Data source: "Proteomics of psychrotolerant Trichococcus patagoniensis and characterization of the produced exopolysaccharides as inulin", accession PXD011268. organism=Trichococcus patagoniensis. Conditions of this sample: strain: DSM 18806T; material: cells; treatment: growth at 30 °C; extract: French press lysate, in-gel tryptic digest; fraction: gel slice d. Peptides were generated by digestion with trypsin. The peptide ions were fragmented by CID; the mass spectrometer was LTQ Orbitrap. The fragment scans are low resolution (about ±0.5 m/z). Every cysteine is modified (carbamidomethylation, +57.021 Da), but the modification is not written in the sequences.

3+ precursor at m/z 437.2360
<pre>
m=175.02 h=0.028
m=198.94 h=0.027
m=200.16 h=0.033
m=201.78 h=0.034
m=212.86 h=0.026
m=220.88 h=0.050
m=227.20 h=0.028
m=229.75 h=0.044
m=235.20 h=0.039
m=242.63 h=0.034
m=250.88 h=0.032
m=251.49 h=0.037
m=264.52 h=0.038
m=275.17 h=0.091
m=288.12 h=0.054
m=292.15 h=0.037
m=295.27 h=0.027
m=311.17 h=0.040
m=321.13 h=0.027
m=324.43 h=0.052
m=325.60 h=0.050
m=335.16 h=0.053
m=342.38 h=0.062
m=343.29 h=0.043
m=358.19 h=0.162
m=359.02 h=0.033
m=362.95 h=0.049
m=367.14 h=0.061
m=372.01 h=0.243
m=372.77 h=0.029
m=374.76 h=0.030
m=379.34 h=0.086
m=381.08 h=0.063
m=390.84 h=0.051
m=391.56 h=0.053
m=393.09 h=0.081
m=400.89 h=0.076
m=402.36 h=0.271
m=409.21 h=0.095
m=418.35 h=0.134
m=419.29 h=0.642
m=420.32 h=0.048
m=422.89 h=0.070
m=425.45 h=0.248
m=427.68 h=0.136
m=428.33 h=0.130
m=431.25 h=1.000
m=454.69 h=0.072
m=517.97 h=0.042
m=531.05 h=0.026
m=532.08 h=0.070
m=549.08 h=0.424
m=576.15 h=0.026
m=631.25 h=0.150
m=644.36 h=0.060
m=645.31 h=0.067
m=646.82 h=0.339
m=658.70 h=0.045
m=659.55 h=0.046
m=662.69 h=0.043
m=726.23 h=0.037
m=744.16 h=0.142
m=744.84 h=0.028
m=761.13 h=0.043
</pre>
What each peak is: 175.02 is y1; 288.12 is y2; 402.36 is y3; 549.08 is y4; 275.17 is y4^2+; 631.25 is b5-NH3; 431.25 is parent-H2O^3+
Rank 1: QFKDELFNLR (confidence 99%)
PTMs: none
Precursor error: +2.7 ppm
Intensity explained: 31%
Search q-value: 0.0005
Source protein: Large ribosomal subunit protein uL29 (rpmC, A0A2T5IP75)
Position in protein: 20-29
Protein's organism: Trichococcus patagoniensis
Neutral mass: 1308.686 Da